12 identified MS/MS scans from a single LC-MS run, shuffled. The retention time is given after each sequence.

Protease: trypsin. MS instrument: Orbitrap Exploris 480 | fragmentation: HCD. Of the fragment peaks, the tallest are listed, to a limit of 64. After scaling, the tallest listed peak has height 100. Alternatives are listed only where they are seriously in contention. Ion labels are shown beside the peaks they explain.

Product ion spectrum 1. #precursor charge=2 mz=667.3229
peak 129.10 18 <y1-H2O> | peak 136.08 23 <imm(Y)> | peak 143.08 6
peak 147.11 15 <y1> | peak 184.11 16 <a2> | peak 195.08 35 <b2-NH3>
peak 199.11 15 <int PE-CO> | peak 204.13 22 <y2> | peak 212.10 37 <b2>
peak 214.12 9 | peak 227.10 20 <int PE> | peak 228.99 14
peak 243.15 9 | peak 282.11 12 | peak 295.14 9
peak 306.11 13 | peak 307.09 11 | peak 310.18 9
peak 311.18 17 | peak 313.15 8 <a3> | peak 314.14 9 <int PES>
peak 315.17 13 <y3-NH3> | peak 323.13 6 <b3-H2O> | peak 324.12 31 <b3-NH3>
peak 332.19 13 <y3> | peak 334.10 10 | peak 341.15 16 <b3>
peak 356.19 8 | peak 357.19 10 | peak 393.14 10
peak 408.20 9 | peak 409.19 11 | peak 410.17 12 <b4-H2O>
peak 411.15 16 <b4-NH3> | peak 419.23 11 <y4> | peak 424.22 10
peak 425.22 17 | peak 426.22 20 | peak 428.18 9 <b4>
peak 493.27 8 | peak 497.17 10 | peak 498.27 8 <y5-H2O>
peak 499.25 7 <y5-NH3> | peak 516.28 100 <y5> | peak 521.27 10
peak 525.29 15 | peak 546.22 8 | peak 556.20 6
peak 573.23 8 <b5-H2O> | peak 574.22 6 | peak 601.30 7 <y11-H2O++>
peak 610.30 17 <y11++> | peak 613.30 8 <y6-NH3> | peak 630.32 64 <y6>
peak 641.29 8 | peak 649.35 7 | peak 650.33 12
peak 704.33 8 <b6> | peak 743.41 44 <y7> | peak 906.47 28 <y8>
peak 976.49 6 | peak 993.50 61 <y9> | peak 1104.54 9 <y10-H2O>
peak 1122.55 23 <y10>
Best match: NPESYINPSQGK
Conf.: 99%
Elution time: 28.1 minutes

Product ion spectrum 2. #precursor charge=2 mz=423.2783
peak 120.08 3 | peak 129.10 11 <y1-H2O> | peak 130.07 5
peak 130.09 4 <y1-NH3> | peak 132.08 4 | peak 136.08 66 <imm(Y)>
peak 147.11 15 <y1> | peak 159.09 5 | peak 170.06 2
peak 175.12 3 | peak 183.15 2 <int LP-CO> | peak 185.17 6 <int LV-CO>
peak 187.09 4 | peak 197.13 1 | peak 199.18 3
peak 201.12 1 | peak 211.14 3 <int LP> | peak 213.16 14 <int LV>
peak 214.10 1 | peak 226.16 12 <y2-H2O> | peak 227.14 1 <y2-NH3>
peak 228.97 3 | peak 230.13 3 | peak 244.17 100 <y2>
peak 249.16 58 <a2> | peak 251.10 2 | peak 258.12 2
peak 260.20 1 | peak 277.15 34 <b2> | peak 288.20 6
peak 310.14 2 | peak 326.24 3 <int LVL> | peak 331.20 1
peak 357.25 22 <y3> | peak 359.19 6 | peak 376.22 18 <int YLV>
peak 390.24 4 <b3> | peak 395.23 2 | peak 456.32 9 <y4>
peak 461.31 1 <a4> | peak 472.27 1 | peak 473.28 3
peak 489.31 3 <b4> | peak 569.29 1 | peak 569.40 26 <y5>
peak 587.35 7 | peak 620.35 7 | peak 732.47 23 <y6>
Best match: IYLVLPK
Conf.: 99%
Elution time: 49.0 minutes

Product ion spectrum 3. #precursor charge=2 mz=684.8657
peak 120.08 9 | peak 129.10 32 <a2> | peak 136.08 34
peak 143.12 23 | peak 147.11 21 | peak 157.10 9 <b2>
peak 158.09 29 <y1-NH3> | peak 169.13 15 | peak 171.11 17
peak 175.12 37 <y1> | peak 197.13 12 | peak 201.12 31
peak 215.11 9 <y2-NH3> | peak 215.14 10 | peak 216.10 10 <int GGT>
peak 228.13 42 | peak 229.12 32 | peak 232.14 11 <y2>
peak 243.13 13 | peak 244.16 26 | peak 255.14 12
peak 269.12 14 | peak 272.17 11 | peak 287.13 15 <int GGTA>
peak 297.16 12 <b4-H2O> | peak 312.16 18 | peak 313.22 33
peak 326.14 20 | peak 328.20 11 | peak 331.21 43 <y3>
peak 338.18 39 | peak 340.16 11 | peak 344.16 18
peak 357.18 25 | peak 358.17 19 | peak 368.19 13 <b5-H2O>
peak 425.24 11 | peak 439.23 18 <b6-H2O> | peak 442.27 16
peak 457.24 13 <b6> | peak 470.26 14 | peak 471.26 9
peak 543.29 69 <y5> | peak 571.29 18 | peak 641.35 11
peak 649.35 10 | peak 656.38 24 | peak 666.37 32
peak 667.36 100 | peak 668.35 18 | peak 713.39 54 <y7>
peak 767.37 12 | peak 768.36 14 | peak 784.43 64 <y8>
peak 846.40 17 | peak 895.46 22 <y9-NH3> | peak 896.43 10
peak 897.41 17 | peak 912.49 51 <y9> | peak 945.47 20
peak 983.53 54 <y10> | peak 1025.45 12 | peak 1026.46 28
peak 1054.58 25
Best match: VGGTAAQAGIPDVGR
Conf.: 99%
Elution time: 35.2 minutes

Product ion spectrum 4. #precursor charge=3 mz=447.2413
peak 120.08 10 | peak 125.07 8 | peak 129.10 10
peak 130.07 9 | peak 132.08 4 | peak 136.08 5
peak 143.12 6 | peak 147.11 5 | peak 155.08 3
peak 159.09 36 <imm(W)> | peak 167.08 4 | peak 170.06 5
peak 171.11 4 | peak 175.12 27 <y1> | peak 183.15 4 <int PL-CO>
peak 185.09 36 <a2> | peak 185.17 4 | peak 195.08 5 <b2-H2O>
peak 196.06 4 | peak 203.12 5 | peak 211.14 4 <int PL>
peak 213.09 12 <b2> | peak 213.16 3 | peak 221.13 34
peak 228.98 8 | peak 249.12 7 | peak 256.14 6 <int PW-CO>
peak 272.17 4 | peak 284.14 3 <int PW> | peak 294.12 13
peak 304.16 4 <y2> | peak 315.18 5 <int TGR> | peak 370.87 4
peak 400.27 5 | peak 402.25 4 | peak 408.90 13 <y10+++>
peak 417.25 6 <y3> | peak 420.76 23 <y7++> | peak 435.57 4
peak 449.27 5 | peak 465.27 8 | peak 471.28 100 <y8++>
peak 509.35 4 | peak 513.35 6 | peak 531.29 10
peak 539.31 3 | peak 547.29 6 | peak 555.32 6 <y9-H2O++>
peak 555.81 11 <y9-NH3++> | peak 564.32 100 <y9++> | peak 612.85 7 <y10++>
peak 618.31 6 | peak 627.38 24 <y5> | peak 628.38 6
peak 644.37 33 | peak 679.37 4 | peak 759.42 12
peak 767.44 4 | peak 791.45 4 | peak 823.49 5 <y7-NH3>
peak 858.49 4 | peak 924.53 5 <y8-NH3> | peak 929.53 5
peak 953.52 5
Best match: DPWTGRPLLER
Conf.: 99%
Probable co-eluting peptide: QAVIAVDMIKPR, 3+, precursor 447.60. Ions: y2 272.17, y3 400.27, y4 513.35, y6 759.42, y8 929.53
Elution time: 41.3 minutes

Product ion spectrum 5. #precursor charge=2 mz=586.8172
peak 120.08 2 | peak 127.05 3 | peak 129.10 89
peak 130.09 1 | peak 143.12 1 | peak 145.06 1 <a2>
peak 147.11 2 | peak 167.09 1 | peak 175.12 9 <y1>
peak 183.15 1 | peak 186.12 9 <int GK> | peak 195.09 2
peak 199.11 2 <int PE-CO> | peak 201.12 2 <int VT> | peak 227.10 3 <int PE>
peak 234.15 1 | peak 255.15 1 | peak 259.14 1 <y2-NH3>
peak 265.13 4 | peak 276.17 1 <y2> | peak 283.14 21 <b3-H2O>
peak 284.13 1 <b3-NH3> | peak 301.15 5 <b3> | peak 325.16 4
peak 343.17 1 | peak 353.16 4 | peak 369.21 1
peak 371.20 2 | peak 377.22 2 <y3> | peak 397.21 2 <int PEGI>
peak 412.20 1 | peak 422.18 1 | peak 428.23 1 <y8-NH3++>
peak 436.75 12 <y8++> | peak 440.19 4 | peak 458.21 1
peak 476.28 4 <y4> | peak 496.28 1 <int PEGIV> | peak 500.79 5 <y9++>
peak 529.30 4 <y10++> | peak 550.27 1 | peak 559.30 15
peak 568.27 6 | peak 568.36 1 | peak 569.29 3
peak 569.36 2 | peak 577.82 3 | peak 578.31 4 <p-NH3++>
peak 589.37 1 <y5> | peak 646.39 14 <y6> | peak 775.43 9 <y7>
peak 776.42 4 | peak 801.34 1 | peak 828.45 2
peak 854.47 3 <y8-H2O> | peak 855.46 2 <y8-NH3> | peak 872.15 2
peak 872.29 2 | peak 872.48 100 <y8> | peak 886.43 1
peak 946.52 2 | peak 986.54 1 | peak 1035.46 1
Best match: DGKPEGIVTTR
Conf.: 99%
Elution time: 23.1 minutes

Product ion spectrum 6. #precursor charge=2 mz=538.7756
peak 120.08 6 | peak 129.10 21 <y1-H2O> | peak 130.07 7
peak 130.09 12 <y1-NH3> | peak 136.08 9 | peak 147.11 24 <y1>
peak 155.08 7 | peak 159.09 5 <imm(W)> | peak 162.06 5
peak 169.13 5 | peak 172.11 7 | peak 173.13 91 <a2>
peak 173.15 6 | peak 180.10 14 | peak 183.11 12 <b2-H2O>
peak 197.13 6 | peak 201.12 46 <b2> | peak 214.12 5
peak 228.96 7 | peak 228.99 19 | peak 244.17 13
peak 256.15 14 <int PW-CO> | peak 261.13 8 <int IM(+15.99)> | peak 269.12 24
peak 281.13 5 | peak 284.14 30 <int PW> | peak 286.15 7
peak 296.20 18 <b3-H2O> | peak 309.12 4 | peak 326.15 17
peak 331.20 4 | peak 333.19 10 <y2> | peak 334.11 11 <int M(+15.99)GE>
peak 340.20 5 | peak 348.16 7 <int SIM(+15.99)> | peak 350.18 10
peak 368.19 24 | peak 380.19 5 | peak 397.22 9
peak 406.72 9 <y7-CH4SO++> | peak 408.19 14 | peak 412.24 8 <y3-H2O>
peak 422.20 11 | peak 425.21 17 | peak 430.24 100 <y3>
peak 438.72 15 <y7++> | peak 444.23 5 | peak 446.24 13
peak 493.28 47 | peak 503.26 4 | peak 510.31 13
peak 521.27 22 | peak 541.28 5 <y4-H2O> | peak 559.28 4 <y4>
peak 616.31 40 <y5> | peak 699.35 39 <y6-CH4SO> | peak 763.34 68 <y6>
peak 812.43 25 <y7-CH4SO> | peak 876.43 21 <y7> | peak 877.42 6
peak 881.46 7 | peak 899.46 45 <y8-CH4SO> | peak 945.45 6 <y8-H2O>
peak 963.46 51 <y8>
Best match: ISIM(+15.99)GEPWK
Conf.: 99%
Elution time: 50.8 minutes

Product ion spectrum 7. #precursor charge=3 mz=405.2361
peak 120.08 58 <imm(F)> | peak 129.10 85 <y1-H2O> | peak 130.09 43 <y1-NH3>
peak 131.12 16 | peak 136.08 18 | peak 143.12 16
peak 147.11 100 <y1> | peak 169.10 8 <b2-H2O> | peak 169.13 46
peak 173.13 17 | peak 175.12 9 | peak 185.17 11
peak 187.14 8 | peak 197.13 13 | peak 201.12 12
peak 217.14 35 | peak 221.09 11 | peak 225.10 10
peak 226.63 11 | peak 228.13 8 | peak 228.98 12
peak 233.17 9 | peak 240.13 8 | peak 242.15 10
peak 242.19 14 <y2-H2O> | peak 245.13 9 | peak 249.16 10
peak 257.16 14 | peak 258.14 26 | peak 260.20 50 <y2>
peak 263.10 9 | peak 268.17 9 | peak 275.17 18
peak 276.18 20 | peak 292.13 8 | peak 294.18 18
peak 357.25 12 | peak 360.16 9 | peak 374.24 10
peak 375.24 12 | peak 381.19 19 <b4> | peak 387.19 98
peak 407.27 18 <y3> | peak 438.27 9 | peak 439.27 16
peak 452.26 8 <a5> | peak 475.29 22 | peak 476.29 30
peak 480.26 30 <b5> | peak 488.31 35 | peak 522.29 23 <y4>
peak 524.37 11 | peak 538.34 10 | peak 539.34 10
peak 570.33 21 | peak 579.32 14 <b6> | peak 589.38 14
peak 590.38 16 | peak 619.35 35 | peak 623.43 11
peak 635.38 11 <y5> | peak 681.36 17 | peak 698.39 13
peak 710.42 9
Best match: VSHGVVIDFIK
Conf.: 99%
Elution time: 42.4 minutes

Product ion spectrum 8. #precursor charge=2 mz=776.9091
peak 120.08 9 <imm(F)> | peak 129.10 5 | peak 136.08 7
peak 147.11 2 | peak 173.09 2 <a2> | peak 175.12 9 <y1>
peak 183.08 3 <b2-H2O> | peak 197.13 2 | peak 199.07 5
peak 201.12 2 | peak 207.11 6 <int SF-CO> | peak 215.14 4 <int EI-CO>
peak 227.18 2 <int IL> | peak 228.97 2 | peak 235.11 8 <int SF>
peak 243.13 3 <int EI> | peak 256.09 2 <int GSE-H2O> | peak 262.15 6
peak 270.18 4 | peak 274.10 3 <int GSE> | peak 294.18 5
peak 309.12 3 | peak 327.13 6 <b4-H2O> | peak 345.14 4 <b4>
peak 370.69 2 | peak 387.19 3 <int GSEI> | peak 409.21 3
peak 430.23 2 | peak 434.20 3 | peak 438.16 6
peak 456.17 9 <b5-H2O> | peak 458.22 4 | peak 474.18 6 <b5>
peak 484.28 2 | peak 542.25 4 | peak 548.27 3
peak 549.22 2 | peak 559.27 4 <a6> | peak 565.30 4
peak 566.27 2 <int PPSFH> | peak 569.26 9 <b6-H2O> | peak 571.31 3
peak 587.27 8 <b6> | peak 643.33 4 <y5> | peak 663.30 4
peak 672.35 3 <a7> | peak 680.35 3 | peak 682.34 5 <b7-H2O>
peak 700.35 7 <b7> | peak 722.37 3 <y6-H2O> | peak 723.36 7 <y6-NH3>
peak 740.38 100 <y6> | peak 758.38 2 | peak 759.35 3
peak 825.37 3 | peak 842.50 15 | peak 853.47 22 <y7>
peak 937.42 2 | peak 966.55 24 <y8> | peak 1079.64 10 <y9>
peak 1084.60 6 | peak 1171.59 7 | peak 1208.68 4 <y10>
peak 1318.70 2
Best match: EAGSEILIPPSFHR
Conf.: 99%
Elution time: 47.4 minutes

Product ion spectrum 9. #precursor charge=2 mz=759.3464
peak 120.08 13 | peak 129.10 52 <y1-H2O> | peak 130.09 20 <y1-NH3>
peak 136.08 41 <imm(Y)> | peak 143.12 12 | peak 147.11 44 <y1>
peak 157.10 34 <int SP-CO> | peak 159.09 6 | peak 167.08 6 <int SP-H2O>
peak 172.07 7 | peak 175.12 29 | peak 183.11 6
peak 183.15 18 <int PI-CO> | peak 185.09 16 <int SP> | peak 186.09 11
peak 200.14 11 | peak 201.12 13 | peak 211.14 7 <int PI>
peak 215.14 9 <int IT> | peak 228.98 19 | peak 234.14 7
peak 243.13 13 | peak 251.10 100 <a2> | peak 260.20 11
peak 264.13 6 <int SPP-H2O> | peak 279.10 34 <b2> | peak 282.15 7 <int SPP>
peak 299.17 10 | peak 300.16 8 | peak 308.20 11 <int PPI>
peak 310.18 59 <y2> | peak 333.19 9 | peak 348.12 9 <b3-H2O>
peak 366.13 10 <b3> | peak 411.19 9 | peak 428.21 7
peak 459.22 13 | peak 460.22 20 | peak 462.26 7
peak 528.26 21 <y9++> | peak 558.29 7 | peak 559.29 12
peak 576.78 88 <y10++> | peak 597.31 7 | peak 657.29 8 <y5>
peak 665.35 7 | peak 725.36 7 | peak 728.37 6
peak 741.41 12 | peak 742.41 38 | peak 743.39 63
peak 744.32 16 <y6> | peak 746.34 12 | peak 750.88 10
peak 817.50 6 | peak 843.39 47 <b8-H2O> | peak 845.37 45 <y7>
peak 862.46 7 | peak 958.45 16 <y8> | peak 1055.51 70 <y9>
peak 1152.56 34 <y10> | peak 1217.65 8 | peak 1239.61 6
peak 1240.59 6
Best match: DYSPPITSTMDYK
Conf.: 99%
Elution time: 49.2 minutes

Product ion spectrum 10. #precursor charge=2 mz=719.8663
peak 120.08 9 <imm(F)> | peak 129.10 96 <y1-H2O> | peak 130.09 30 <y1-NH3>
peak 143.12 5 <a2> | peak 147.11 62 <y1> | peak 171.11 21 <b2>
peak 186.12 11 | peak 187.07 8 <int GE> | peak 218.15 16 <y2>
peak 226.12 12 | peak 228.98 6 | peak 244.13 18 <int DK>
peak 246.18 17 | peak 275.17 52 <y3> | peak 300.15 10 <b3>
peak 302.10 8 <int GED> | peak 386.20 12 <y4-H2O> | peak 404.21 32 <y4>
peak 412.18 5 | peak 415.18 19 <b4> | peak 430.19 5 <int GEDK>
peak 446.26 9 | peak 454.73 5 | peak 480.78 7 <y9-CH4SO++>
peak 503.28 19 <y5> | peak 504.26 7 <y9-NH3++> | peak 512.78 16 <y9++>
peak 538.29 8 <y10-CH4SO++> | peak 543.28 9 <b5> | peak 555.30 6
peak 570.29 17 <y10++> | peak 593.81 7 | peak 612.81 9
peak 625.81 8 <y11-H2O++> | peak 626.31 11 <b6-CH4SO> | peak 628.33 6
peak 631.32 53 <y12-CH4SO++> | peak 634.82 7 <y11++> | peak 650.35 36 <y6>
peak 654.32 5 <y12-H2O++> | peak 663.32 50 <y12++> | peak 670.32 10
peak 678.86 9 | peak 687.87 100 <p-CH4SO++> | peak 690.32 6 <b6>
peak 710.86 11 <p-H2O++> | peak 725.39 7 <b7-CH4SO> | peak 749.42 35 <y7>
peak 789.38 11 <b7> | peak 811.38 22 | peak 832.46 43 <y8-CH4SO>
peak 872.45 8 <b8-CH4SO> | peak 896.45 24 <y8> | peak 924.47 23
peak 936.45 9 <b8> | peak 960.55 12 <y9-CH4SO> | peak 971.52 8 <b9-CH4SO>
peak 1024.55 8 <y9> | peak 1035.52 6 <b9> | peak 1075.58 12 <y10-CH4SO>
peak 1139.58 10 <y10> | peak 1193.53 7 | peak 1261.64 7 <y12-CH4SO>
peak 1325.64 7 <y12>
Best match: IGEDKM(+15.99)VFVEGAK
Conf.: 99%
Elution time: 27.8 minutes

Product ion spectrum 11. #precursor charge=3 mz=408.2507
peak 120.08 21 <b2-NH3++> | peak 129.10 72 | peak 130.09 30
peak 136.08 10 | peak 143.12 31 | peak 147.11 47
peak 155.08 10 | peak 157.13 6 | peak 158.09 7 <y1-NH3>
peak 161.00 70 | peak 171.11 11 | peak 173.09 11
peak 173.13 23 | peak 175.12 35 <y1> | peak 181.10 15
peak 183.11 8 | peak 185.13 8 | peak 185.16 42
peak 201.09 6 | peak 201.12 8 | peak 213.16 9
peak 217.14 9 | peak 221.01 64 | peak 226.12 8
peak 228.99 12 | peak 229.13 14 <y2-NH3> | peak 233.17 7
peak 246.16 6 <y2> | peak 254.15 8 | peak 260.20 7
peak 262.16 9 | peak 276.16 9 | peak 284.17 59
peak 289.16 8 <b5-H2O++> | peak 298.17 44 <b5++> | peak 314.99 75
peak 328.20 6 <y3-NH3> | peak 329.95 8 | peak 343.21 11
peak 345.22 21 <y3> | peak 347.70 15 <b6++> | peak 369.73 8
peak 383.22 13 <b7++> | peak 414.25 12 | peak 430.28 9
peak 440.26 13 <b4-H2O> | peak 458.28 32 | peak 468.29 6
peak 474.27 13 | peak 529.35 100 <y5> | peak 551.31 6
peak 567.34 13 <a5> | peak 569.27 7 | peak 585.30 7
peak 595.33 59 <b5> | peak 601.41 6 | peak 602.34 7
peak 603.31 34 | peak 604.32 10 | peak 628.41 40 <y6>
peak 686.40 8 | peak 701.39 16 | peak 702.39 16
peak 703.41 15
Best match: RVTTHVALVAR
Conf.: 99%
Elution time: 21.8 minutes

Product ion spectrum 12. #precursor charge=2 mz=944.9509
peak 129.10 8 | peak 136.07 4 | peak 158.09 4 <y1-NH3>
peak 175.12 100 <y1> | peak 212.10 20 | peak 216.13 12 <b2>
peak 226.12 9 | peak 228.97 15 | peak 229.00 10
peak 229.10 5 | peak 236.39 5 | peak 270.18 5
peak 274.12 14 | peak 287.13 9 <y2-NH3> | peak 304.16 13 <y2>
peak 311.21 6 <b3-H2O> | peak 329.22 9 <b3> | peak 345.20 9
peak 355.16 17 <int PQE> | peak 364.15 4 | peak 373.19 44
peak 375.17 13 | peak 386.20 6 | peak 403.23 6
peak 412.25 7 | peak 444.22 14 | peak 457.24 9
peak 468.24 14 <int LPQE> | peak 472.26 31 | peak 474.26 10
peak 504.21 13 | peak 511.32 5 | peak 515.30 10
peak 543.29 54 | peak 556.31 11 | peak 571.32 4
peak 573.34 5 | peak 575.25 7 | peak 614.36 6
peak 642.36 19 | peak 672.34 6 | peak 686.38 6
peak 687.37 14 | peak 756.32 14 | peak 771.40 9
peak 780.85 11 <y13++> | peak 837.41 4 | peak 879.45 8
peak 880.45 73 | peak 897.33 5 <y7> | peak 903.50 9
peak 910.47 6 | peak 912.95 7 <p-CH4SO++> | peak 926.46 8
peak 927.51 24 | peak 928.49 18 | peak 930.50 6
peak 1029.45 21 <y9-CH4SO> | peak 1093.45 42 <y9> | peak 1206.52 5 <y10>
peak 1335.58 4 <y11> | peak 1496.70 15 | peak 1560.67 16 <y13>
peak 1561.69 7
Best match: SKLPQEIPVSEDM(+15.99)DER
Conf.: 99%
Elution time: 32.9 minutes